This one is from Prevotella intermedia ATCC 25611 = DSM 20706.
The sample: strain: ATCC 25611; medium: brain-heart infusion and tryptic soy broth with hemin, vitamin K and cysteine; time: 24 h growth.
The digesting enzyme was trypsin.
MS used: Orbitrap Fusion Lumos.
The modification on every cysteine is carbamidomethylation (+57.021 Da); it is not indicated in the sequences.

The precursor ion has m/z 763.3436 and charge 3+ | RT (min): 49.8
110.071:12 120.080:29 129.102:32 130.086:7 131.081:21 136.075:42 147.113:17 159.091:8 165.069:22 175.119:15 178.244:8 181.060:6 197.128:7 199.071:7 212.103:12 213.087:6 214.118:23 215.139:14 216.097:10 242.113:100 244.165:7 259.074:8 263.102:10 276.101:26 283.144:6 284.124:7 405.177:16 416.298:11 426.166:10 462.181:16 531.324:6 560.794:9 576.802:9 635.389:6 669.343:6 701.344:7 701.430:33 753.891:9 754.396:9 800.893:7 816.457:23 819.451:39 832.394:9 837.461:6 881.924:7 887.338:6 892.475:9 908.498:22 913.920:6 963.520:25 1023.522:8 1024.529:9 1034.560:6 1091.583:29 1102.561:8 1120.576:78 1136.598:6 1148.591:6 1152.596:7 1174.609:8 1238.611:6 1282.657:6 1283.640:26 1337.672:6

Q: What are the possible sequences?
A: M[Oxidation]QWYFDYM[Oxidation]GAFDGLDRLK
Posterior probability: 99%

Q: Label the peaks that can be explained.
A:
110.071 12 ?
120.080 29 F immonium
129.102 32 y1-H2O
130.086 7 y1-NH3
131.081 21 ?
136.075 42 Y immonium
147.113 17 y1
159.091 8 W immonium
165.069 22 ?
175.119 15 ?
178.244 8 ?
181.060 6 ?
197.128 7 ?
199.071 7 ?
212.103 12 b2-CH4SO
213.087 6 ?
214.118 23 ?
215.139 14 ?
216.097 10 ?
242.113 100 ?
244.165 7 ?
259.074 8 b2-NH3
263.102 10 ?
276.101 26 b2
283.144 6 ?
284.124 7 ?
405.177 16 ?
416.298 11 y3
426.166 10 internal-YFD
462.181 16 b3
531.324 6 y4
560.794 9 ?
576.802 9 ?
635.389 6 ?
669.343 6 y12-CH4SO++
701.344 7 y12++
701.430 33 y6
753.891 9 ?
754.396 9 ?
800.893 7 ?
816.457 23 y7
819.451 39 ?
832.394 9 y14++
837.461 6 ?
881.924 7 y15-CH4SO++
887.338 6 b6
892.475 9 ?
908.498 22 ?
913.920 6 y15++
963.520 25 y8
1023.522 8 ?
1024.529 9 ?
1034.560 6 y9
1091.583 29 y10
1102.561 8 ?
1120.576 78 ?
1136.598 6 ?
1148.591 6 ?
1152.596 7 ?
1174.609 8 ?
1238.611 6 y11
1282.657 6 ?
1283.640 26 ?
1337.672 6 ?

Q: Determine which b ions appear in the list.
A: b2, b3 and b6.

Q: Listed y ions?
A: y1, y3, y4, y6, y7, y8, y9, y10, y11, y12, y14 and y15.

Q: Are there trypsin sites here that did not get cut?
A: It contains 1, located after R16.

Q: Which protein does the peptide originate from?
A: Porin (CTI16_01065, A0AAJ3V9F5), residues 263 to 280; it is shared, with other genes numbering 13.